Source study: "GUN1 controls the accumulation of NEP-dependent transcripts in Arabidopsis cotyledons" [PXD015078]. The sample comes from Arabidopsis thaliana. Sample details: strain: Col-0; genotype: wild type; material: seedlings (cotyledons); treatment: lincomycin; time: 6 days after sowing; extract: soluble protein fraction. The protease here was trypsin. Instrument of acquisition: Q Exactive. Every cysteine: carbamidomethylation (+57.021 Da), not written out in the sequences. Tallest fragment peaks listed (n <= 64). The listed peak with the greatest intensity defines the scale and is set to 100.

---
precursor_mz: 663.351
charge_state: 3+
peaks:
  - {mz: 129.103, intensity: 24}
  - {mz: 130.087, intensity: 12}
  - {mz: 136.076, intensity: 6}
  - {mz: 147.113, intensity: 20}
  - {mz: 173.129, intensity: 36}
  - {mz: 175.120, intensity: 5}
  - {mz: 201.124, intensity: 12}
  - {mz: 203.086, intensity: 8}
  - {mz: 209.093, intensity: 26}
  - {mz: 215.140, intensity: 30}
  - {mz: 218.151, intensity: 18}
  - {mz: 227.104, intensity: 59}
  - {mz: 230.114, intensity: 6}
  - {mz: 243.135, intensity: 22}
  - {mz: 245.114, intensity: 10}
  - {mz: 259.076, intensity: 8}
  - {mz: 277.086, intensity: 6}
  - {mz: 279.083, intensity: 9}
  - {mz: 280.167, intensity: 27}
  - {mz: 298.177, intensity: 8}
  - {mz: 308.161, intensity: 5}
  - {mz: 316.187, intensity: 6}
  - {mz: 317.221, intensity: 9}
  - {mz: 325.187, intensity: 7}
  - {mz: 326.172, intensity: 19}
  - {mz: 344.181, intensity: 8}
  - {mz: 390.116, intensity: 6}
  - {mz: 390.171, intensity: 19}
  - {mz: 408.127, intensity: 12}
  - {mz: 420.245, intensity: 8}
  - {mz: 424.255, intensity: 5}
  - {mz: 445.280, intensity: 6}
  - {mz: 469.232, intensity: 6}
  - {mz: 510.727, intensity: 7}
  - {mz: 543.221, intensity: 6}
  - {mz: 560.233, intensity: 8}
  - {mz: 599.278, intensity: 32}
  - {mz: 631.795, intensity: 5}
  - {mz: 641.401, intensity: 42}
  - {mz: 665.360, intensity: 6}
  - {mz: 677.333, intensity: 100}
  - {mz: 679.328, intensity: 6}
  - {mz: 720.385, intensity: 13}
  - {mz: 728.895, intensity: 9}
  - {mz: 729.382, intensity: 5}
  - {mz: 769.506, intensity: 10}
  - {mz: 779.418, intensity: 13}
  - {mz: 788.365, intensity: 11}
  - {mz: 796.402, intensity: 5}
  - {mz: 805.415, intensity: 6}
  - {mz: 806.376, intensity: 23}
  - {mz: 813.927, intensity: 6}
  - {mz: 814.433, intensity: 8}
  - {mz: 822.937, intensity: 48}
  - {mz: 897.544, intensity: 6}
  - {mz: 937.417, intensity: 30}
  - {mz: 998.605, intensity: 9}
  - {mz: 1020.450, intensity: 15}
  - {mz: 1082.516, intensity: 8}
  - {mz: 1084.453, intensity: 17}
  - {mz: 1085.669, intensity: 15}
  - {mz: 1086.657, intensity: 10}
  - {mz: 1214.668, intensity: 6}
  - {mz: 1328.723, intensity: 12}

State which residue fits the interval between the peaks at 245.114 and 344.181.
A difference of 99.067 is observed; it matches valine (V), residue mass 99.068.

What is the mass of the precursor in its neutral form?
Mass (neutral) 1987.031 Da, computed as (m/z − 1.00728) × 3.

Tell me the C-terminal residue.
The residue is lysine (K).

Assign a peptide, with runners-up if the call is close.
(+42.01)-TTVSTQNESTQKPVQVAK, firm, 99%

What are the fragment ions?
mz,ion
147.113,y1
218.151,y2
317.221,y3
445.280,y4
641.401,y6
769.506,y7
897.544,y8
998.605,y9
1214.668,y11
1328.723,y12
728.895,y13^2
779.418,y14^2
822.937,y15^2
245.114,b2
344.181,b3
129.103,y1-18
130.087,y1-17
201.124,y2-17
720.385,y13-17^2
813.927,y15-18^2
814.433,y15-17^2
227.104,b2-18
326.172,b3-18
316.187,a3
325.187,PVQ internal
424.255,PVQV internal